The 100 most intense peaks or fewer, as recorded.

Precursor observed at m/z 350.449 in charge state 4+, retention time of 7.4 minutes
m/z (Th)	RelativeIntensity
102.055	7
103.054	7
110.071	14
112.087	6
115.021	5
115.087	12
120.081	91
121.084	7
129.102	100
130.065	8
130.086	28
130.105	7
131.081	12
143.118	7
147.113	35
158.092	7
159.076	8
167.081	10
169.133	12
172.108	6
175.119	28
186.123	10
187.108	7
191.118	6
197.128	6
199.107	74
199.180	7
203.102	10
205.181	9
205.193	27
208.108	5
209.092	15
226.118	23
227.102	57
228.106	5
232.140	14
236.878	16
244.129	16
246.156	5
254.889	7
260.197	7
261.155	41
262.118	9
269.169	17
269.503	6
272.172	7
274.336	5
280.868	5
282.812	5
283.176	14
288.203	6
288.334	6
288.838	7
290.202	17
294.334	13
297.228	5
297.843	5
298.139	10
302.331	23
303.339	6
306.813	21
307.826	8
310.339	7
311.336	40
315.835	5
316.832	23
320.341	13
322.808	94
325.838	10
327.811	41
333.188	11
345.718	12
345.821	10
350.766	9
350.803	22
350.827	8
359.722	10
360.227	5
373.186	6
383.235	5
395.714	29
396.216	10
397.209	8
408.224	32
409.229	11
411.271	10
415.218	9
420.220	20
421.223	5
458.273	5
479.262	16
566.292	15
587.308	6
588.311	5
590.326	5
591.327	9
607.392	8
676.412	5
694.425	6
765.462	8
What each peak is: immonium E at 102.055; immonium F at 120.081; immonium F iso1 at 121.084; y1-H2O+ at 129.102; y1-NH3+ at 130.086; y1-H2O+ iso1 at 130.105; y2++ at 131.081; y1+ at 147.113; a2+ at 199.107; b2-H2O+ at 209.092; b2+ at 227.102; b2+ iso1 at 228.106; y2-NH3+ at 244.129; y2+ at 261.155; int PGK at 283.176; y6++ at 333.188; y3+ at 408.224; y3+ iso1 at 409.229; int PGKK at 411.271; y4+ at 479.262; y5+ at 566.292; int PGKKPV at 607.392
First choice: PEPGKKPVSAFNK, 99%
Chemical formula: C64H103N17O18
Cleavages seen: 7 of 12
Protein match: Myosin-binding protein C, cardiac-type (Mybpc3, O70468)
Position in protein: 2-14
Protein's organism: Mus musculus
Neutral mass: 1397.767 Da
Stretches of unproven order: P1-E2, P3-P7

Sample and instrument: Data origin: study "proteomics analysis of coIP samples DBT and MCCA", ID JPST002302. The sample material stems from Mus musculus. The sample: genotype: wild type; treatment: IgG control pull-down. Proteolysis: trypsin. The spectra come from Q Exactive, and fragmentation was by HCD.